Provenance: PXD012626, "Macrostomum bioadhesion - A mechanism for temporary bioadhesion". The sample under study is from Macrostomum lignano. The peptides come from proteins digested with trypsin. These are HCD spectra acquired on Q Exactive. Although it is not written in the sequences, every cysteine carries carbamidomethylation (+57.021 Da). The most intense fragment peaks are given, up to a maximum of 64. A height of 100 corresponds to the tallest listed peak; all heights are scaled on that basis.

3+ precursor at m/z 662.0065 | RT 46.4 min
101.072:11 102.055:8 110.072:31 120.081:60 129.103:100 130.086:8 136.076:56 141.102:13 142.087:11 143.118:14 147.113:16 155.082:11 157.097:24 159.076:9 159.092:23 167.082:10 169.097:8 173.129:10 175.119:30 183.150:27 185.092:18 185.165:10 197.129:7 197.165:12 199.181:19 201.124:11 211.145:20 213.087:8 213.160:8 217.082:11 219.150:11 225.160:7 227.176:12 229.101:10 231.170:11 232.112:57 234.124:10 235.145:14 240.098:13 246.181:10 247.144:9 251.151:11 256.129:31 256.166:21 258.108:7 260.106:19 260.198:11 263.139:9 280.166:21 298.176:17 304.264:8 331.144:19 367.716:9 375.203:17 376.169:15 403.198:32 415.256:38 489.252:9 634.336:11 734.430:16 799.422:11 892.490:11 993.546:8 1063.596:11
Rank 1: GVVYSEEQVTGTPMFIVK
Confidence: 90%
Mods: none | Calculated mass: 1983.0023 Da | Mass error: -2.3 ppm | Explained intensity: 37% | Bonds covered: 7 of 17 | Order not fixed by the main ion series: G1-V2, Y4-V9, G11-T12, P13-I16
Peaks accounted for:
101.07	immonium Q
102.06	immonium E
120.08	immonium F
129.10	a2+
130.09	y1-NH3+
136.08	immonium Y
147.11	y1+
157.10	b2+
246.18	y2+
256.13	int. GTP
256.17	b3+
367.72	y6++
376.17	int. PMF
489.25	int. PMFI
734.43	y6+
892.49	y8+
993.55	y9+